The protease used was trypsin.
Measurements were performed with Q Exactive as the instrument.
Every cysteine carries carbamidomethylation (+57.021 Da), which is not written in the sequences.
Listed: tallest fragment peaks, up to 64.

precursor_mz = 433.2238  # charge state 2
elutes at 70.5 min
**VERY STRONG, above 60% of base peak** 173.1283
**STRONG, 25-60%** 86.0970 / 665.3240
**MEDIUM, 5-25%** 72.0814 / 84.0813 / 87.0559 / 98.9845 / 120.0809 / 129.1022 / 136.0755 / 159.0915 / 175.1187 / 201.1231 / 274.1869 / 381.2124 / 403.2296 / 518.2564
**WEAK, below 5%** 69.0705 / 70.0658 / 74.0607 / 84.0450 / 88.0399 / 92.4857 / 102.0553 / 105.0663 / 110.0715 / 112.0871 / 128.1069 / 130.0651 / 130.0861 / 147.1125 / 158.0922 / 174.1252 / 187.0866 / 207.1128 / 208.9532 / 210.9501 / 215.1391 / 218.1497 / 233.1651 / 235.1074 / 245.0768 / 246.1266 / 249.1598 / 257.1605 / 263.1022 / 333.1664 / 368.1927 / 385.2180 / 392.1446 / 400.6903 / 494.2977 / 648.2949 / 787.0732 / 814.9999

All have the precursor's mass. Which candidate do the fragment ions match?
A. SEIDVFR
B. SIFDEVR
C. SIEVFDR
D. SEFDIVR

B fits best.

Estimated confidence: good
Other possibilities: SLFDEVR [speculative]
Assignments, taking the likeliest candidate: y1 (175.1187), y2 (274.1869), y3 (403.2296), y4 (518.2564), y5 (665.3240), y5²⁺ (333.1664), b2 (201.1231), y1-NH3 (158.0922), y2-NH3 (257.1605), y3-H2O (385.2180), y5-NH3 (648.2949), a2 (173.1283), internal FD-CO (235.1074), internal DE (245.0768), internal FD (263.1022), internal FDE (392.1446), Imm-V (72.0814), Imm-E-H2O (84.0450), Imm-L/I (86.0970), Imm-D (88.0399), Imm-E (102.0553), Imm-R-NH3 (112.0871), Imm-F (120.0809)